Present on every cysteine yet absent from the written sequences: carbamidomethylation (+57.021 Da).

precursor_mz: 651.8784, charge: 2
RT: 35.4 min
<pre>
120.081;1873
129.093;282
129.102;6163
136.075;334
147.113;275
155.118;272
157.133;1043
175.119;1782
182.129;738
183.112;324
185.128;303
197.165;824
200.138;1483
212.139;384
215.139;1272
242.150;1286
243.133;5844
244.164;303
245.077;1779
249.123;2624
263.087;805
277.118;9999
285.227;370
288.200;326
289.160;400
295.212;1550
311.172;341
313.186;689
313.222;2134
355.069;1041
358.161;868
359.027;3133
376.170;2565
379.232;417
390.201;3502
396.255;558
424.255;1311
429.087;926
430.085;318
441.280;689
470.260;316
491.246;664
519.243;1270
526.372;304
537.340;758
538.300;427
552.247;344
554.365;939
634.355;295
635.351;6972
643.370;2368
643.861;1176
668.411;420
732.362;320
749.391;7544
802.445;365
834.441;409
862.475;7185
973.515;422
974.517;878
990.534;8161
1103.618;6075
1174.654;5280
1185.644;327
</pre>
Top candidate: KAIQLNPSYIR
Certainty: 99%
Lower-ranked matches: -
Chemical formula: C59H99N17O16 | Monoisotopic mass: 1301.7456 Da | Precursor mass error: -2.5 ppm | Bonds covered: 9 of 10 | Organism: Homo sapiens | Observed mass: 1301.742 Da
Fragment ions: 990.534 y8, 749.391 y6, 862.475 y7, 635.351 y5, 1103.618 y9, 1174.654 y10, 643.370 p-NH3++, 313.222 b3, 175.119 y1, 295.212 b3-H2O, 200.138 b2, 424.255 b4-NH3, 242.150 internal IQ, 157.133 internal AI-CO, 554.365 b5, 537.340 b5-NH3, 182.129 b2-H2O, 313.186 internal AIQ, 441.280 b4, 538.300 y4, 973.515 y8-NH3, 668.411 b6, 285.227 a3, 136.075 Y immonium, 288.200 y2, 183.112 b2-NH3, 732.362 y6-NH3, 526.372 a5, 185.128 internal AI

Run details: The material is from Homo sapiens. Which fragmentation method? HCD.